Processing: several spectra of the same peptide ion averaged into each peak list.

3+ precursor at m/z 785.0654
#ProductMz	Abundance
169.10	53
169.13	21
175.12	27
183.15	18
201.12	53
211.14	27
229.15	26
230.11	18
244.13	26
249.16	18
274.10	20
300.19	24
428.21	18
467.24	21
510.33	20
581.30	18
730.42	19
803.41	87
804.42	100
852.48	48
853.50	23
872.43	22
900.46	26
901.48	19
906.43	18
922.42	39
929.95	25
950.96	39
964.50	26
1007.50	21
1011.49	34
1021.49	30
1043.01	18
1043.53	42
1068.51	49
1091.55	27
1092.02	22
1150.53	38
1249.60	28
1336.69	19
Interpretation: DLPAITLDGHQVEVC[+31.9898]ANIGTVR, tentative, 60%
Annotation: {"y1": 175.12, "a2": 201.12, "b11(2+)": 581.30, "y7": 730.42, "y9": 964.50}

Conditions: The biological source of the sample is Escherichia coli. How were the ions fragmented? By HCD.